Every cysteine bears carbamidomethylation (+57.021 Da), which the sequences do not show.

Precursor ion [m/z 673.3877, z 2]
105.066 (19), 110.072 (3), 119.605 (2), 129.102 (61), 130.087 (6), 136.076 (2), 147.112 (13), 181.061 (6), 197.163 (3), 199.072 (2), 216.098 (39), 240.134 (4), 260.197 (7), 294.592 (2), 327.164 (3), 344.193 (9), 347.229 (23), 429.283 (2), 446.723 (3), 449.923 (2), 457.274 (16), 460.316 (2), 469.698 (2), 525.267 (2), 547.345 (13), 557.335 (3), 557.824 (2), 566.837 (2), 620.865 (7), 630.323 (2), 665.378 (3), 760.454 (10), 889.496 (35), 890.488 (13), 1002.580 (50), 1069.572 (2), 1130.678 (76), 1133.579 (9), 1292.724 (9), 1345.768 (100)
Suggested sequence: SQKIENVSISLK
Estimated probability: 0.99
Mods: none | Error: -0.3 ppm | Explained intensity: 83% | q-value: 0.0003 | Protein: Calponin-homology (CH) domain-containing protein (NEMVEDRAFT_v1g239614, A7RNL3) | Location: 422-433 | Observed mass: 1344.761 Da | Residues the ladder does not order: S1-Q2, N6-V7
Peak assignments:
- y1, 147.112
- y2, 260.197
- y3, 347.229
- y4, 460.316
- y5, 547.345
- y7, 760.454
- y8, 889.496
- y9, 1002.580
- y10, 1130.678
- b2, 216.098
- b3, 344.193
- b4, 457.274
- y1-H2O, 129.102
- y1-NH3, 130.087
- y11-H2O++, 620.865
- b2-NH3, 199.072
- b3-NH3, 327.164
- a4, 429.283
- precursor, 1345.768

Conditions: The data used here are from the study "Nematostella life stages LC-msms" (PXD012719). The sample was prepared from Nematostella vectensis. enzyme=trypsin. Run on Q Exactive. The software merged each recognised isotope cluster into one peak at charge 1.